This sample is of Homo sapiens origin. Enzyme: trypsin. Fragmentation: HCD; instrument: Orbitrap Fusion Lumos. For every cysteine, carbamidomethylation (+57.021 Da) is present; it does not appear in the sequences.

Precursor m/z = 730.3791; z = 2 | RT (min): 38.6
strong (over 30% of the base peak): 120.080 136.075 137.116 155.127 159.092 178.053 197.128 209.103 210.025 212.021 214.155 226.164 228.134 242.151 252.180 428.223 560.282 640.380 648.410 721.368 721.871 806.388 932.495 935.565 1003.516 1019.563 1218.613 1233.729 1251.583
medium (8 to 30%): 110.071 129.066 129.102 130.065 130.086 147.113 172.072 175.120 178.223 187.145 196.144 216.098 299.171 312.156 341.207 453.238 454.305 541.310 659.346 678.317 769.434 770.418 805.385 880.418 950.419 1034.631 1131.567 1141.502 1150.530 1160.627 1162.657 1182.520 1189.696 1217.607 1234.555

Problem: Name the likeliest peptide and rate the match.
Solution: QISQAYEVLSDAK(+8.01) - 99%

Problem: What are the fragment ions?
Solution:
136.075	imm(Y)
137.116	y1-18
155.127	y1
214.155	a2
226.164	y2
242.151	b2
312.156	b3-17
428.223	y4
541.310	y5
640.380	y6
721.368	prec-18^2
721.871	prec-17^2
932.495	y8
1003.516	y9
1131.567	y10
1218.613	y11

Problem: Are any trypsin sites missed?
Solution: There are none.